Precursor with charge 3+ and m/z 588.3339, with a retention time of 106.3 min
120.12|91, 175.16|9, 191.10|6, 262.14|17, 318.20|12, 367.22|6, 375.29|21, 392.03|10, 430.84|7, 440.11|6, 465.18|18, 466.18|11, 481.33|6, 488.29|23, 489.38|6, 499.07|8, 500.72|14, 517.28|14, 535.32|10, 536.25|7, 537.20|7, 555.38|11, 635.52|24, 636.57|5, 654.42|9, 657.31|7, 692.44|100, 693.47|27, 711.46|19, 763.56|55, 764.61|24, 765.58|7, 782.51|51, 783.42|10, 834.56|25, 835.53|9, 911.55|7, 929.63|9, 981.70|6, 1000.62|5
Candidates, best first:
1. SPVTVAVGAFAAGFLLSR	high, 99%
Monoisotopic mass: 1761.9778 Da; Precursor error: +1.2 ppm; Bonds covered: 11 of 17; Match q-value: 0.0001; Measured neutral mass: 1761.980 Da
Fragment annotation: 175.16 -> y1 | 262.14 -> y2 | 375.29 -> y3 | 488.29 -> y4 | 635.52 -> y5 | 318.20 -> y5^2 | 692.44 -> y6 | 763.56 -> y7 | 834.56 -> y8 | 981.70 -> y9 | 654.42 -> b7 | 711.46 -> b8 | 782.51 -> b9 | 392.03 -> b9^2 | 929.63 -> b10 | 465.18 -> b10^2 | 1000.62 -> b11 | 500.72 -> b11^2 | 367.22 -> b4-H2O | 911.55 -> b10-H2O | 555.38 -> b6 or y11^2 | 120.12 -> Imm-F | 489.38 -> y4 iso1 | 636.57 -> y5 iso1 | 764.61 -> y7 iso1 | 783.42 -> b9 iso1 | 835.53 -> y8 iso1

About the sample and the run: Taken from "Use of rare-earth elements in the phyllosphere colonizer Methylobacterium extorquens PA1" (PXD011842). This one is from Methylorubrum extorquens PA1. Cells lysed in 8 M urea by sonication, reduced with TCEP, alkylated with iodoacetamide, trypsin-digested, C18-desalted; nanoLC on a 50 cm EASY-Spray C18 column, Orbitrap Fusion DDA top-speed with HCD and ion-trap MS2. Sample conditions: strain: PA1; material: bacterial cells; setting: in planta (Arabidopsis thaliana phyllosphere). Digested with trypsin. MS/MS on Orbitrap Fusion, fragmentation by HCD. Fragments were measured at unit resolution, so match them within 0.5 m/z.